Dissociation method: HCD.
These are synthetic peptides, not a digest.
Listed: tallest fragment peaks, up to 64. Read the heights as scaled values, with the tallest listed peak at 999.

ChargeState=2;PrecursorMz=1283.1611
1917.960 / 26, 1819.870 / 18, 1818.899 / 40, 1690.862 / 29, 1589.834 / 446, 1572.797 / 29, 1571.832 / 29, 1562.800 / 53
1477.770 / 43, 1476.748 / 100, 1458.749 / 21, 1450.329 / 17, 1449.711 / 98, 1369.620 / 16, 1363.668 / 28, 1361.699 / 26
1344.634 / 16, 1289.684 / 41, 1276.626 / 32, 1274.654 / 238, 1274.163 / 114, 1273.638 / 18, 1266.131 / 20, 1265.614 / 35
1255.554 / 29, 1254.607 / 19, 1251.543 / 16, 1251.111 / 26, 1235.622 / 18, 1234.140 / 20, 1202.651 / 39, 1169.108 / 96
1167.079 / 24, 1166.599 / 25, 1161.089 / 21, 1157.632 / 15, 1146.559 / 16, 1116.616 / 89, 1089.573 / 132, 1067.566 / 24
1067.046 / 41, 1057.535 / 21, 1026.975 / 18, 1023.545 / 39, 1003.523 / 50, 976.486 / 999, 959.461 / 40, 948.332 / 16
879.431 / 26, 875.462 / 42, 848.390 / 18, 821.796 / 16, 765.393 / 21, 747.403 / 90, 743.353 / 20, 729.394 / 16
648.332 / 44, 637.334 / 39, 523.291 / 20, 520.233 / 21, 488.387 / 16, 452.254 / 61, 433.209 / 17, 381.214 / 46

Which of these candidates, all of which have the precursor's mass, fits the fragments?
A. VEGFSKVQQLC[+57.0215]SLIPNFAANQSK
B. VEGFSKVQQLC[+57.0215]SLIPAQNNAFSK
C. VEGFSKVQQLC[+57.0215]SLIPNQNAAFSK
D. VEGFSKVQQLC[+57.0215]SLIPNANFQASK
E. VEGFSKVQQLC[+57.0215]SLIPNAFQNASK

Option C: VEGFSKVQQLC[+57.0215]SLIPNQNAAFSK. Series b and y, matched ions: 26 for A, 28 for B, 31 for C, 26 for D and 26 for E.

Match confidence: secure
Annotation: 381.214 -> y3, 452.254 -> y4, 523.291 -> y5, 637.334 -> y6, 765.393 -> y7, 879.431 -> y8, 976.486 -> y9, 1089.573 -> y10, 1202.651 -> y11, 1289.684 -> y12, 1449.711 -> y13, 1562.800 -> y14, 1690.862 -> y15, 1818.899 -> y16, 1917.960 -> y17, 1023.545 -> y18 2+, 1067.046 -> y19 2+, 1169.108 -> y21 2+, 433.209 -> b4, 520.233 -> b5, 648.332 -> b6, 747.403 -> b7, 875.462 -> b8, 1003.523 -> b9, 1116.616 -> b10, 1276.626 -> b11, 1363.668 -> b12, 1476.748 -> b13, 1589.834 -> b14, 1057.535 -> b19 2+, 1166.599 -> b21 2+, 959.461 -> y9-NH3, 729.394 -> b7-H2O, 1458.749 -> b13-H2O, 1571.832 -> b14-H2O, 1572.797 -> b14-NH3, 1274.163 -> precursor-H2O 2+, 1274.654 -> precursor-NH3 2+